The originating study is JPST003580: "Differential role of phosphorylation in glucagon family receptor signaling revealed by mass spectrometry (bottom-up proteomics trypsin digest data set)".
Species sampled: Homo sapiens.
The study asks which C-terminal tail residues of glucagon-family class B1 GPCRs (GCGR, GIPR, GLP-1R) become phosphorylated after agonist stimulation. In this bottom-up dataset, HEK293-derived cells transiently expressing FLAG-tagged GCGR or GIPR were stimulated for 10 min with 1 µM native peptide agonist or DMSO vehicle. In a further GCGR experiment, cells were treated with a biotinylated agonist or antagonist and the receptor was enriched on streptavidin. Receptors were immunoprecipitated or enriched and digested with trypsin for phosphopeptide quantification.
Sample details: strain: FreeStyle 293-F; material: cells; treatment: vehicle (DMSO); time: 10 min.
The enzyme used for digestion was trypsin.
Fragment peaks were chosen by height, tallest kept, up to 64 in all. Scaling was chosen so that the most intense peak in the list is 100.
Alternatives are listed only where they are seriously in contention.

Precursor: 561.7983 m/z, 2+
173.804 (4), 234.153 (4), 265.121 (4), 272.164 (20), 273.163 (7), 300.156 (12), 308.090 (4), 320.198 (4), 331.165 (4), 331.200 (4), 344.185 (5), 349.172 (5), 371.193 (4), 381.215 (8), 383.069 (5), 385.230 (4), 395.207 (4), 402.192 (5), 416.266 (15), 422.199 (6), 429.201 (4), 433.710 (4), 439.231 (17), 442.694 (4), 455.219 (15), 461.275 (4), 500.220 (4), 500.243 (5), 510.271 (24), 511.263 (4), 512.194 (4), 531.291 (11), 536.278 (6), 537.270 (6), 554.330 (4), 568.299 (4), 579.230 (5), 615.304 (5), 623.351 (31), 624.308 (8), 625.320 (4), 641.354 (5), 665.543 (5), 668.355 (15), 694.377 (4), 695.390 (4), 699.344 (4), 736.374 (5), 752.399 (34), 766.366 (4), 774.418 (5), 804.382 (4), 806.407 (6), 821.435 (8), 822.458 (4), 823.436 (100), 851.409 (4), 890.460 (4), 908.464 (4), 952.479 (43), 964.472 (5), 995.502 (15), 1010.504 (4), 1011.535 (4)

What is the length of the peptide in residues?
Length: 9 residues.

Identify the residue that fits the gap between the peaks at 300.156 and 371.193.
Observed difference: 71.037. Matching residue: alanine (A). Residue mass: 71.037.

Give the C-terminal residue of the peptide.
Arginine, R.

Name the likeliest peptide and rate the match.
[+57.0215]-LEAEIATYR
Reliability: probable, 85%
Other possibilities: other [unlikely, 15%]

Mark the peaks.
439.231 = y3, 510.271 = y4, 623.351 = y5, 752.399 = y6, 823.436 = y7, 952.479 = y8, 300.156 = b2, 371.193 = b3, 500.243 = b4, 806.407 = y7-NH3, 272.164 = a2, 265.121 = int TY